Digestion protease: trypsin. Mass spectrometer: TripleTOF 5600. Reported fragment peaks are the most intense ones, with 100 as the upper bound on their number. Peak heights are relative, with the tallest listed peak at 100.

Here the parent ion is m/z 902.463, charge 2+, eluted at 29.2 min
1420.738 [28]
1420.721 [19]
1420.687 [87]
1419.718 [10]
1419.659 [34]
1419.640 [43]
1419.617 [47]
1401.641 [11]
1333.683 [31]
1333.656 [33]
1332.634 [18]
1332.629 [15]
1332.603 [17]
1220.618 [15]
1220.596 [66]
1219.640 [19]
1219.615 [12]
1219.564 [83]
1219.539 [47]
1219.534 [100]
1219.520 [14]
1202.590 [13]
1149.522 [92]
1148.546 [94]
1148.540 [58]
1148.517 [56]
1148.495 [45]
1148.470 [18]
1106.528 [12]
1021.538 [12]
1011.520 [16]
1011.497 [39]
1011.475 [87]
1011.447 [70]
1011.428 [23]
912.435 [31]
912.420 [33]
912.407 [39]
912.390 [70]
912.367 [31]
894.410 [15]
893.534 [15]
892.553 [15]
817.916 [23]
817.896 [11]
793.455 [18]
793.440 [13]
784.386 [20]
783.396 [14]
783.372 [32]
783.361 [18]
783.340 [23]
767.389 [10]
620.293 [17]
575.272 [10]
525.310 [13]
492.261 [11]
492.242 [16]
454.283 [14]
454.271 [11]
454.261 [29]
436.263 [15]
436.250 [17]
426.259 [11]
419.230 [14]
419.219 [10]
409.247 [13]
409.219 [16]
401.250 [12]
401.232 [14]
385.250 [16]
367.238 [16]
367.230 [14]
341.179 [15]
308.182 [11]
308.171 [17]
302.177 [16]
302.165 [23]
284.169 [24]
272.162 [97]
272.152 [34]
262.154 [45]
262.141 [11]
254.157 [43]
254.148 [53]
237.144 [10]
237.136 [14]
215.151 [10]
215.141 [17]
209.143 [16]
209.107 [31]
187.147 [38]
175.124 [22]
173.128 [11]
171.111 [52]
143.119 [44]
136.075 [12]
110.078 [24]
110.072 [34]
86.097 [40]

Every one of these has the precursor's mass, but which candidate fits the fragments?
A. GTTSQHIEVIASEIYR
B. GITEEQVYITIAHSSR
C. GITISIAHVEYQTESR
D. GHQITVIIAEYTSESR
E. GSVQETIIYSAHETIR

Which one? C, GITISIAHVEYQTESR.

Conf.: confident, 99%
Matched peaks:
b3	272.16
y8	1011.48
y10	1219.56
y9	1148.54
b3-H2O	254.15
b2	171.11
y2	262.15
a2	143.12
imm(L/I)	86.10
y7	912.41
imm(H)	110.07
y12	1419.66
y11	1332.63
y6	783.36
b8	793.46
int(AHV)	308.17
y5	620.29
y4	492.24
b4	385.25
int(SIAH)	409.22
y7-H2O	894.41
b4-H2O	367.23
imm(Y)	136.08
b5-H2O	454.27